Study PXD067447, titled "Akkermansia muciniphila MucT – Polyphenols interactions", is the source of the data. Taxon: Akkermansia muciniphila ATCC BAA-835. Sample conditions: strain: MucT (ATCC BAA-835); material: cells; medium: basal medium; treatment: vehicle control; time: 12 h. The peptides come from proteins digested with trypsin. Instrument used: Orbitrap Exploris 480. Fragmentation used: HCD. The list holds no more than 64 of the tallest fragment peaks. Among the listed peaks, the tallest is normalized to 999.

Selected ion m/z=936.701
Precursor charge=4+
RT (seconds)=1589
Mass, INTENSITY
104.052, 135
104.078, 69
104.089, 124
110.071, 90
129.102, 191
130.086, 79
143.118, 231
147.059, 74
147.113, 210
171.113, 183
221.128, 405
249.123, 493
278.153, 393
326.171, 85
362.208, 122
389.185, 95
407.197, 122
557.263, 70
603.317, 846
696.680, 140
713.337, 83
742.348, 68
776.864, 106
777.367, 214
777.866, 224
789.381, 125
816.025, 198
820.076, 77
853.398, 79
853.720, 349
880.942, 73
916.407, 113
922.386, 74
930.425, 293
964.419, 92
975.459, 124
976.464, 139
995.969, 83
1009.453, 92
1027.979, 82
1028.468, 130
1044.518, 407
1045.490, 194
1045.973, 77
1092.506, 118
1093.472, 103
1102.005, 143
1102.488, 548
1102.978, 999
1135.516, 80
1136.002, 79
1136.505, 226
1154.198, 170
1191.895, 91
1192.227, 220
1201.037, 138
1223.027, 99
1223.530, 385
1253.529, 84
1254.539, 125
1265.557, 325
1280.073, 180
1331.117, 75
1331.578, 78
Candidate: AVLGENANWAGKNESDPETGNLTGSLEGRDTEVQGK
Certainty: 60%
Competing matches: none
Peaks accounted for: y1-H2O (129.102), y1-NH3 (130.086), a2 (143.118), y1 (147.113), b2 (171.113), y20+++ (696.680), y17++ (880.942), y20++ (1044.518), y33+++ (1154.198), y34+++ (1191.895), y34+++ 13C (1192.227), y25++ (1331.117)